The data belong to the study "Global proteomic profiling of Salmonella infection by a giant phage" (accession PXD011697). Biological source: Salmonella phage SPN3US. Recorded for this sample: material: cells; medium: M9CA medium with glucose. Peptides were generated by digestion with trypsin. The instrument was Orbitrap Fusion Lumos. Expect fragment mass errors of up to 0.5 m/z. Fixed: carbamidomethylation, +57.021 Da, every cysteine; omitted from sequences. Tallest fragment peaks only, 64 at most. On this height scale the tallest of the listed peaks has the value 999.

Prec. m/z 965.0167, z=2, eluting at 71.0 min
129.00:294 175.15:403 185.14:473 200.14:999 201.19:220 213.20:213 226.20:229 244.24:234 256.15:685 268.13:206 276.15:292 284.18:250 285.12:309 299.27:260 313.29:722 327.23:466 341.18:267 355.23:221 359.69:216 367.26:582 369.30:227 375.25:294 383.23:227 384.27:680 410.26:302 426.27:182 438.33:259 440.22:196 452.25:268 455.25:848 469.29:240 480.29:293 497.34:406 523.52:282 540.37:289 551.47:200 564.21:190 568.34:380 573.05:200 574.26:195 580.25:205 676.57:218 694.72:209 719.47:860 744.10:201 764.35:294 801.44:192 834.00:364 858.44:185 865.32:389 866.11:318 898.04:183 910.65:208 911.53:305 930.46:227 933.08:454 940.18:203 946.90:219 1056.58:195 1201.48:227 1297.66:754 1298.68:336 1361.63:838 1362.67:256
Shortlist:
#1 AQLAALPASQITSINM[Oxidation]QR 0.99
Theoretical neutral mass: 1928.0149 Da
Precursor error: +2.0 ppm
Backbone bonds with an ion: 9 of 17
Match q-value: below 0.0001
Neutral mass: 1928.019 Da
Residues whose order the peaks leave open: A1-Q2, P7-I11, S13-I14, N15-Q17
Labelled peaks: 175.15 [y1 +R] | 564.21 [y4 +NM[Oxidation]Q] | 764.35 [y6 +SI] | 865.32 [y7 +T] | 1361.63 [y12] | 200.14 [b2 +AQ] | 313.29 [b3 +L] | 384.27 [b4 +A] | 455.25 [b5 +A] | 568.34 [b6 +L] | 367.26 [b4-NH3] | 438.33 [b5-NH3] | 719.47 [b8-NH3] | 540.37 [a6] | 285.12 [a3 or y2-H2O] | 1362.67 [y12 isotope]